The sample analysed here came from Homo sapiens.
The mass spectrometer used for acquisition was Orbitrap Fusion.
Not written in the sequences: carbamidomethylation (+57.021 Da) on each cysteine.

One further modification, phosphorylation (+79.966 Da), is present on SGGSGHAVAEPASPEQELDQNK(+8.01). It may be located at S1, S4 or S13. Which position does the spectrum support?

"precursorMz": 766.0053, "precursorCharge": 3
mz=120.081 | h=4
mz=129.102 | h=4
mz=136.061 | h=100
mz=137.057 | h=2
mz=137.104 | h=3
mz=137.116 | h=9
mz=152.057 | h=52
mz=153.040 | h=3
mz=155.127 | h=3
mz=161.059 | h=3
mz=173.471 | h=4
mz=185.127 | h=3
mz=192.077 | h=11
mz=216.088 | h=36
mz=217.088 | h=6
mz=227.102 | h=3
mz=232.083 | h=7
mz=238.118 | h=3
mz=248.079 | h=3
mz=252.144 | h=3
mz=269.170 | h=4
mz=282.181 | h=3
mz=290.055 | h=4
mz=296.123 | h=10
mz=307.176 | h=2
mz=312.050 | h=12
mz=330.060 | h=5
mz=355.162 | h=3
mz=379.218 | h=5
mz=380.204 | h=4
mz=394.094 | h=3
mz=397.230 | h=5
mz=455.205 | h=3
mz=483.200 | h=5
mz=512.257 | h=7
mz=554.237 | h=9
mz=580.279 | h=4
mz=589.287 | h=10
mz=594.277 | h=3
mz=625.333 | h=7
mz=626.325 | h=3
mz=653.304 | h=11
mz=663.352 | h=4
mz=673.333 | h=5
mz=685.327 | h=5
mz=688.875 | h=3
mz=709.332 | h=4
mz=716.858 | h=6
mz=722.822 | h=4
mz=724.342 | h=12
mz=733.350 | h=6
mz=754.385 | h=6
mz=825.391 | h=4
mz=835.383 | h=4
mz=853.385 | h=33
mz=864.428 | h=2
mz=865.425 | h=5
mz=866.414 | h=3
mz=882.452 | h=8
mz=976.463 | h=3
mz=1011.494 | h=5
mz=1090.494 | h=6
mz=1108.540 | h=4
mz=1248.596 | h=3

b8 at 653.304, b9 at 724.342 and b10 at 853.385: consistent with S13, not with S4. S13, not S1, is consistent with b8 at 653.304, b9 at 724.342 and b10 at 853.385. The residue carrying it is S13: SGGSGHAVAEPAS(+79.97)PEQELDQNK(+8.01).

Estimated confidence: very strong, 99%
Explained peaks:
ion	m/z
y1 +K(+8.01)	155.13
y2 +N	269.17
y3 +Q	397.23
y4 +D	512.26
y5 +L	625.33
y6 +E	754.39
y7 +Q	882.45
y8 +E	1011.49
y9 +P	1108.54
b6	483.20
b7 +A	554.24
b8 +V	653.30
b9 +A	724.34
b10 +E	853.39
y1-H2O	137.12
y2-NH3	252.14
y3-H2O	379.22
y3-NH3	380.20
y7-H2O	864.43
y7-NH3	865.43
y10-H3PO4++	589.29
y11-H3PO4	1248.60
y12-H3PO4++	673.33
b10-H2O	835.38
b13-H3PO4	1090.49
b14-H3PO4++	594.28
b16-H3PO4++	722.82
a6	455.21
a10	825.39
prec-H3PO4+++	733.35
int. PEQ	355.16
y7-NH3 iso1	866.41